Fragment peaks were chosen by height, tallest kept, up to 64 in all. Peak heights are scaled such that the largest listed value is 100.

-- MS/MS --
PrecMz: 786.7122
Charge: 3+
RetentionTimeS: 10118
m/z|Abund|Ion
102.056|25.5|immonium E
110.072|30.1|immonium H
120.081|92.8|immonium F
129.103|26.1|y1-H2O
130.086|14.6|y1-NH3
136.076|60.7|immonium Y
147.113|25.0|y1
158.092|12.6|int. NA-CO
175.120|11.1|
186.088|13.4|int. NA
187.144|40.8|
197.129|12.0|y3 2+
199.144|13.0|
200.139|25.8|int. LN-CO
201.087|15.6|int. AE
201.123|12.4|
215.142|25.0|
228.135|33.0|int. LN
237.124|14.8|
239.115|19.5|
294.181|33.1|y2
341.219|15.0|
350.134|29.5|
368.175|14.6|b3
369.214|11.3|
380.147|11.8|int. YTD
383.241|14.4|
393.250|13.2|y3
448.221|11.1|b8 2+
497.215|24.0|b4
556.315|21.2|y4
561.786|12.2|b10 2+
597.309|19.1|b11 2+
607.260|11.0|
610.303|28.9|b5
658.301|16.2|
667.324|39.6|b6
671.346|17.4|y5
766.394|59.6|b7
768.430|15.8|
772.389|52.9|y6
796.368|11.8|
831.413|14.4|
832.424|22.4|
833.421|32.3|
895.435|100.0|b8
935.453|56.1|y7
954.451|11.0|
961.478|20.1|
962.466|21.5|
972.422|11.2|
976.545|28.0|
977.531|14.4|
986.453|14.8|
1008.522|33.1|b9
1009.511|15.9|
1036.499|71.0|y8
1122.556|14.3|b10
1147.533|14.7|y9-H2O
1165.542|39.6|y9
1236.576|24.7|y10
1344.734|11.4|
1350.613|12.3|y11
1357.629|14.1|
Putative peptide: VMHELGVELNAETYTDYVFK (confidence 0.99)
Elemental formula: C107H160N24O34S | Share of listed intensity explained: 69% | Backbone bonds with an ion: 17 of 19 | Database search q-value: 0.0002 | Source protein: Leucine rich pentatricopeptide repeat containing (LRPPRC, A0A8V0ZKH6) | Protein positions: 493-512

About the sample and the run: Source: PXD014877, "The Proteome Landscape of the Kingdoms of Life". Experimental condition: organism: Gallus gallus; fraction: high-pH fraction 7. The protease here was trypsin. Acquisition details: instrument Q Exactive, fragmentation HCD.